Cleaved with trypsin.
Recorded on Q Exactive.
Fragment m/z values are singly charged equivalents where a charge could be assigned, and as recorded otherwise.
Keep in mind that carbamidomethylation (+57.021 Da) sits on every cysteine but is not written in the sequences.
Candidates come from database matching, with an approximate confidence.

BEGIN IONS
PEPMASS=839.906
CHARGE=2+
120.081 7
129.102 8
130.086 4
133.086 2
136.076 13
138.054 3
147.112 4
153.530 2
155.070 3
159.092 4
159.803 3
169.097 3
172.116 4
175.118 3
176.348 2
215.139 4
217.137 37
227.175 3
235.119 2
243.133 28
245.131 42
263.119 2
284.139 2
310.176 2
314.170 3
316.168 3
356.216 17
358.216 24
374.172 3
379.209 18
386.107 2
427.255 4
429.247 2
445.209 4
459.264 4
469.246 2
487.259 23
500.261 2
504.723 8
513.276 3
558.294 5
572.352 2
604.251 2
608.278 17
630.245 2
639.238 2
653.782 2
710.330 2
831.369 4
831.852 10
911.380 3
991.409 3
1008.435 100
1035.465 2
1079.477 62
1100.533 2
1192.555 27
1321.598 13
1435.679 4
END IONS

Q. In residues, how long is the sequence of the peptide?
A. 15 amino acid residues.

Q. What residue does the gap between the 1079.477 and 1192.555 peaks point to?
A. The difference is 113.078, which corresponds to leucine or isoleucine (L/I), residue mass 113.084.

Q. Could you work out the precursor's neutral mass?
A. M = (m/z − 1.00728) × 2 = 1677.797 Da.

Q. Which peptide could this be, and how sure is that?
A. MILEIAPTSDNDFGR
Certainty: 99%

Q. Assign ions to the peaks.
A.
120.08 → Imm-F
169.10 → internal-AP
175.12 → y1
215.14 → internal-LE-28
217.14 → a2
227.18 → internal-IL
243.13 → internal-LE
245.13 → b2
314.17 → internal-EIA
356.22 → internal-ILE
358.22 → b3
379.21 → y3
427.26 → internal-LEIA
459.26 → a4
469.25 → b4-18
487.26 → b4
504.72 → y9^2
608.28 → y5
911.38 → y8
991.41 → y9-17
1008.44 → y9
1079.48 → y10
1192.56 → y11
1321.60 → y12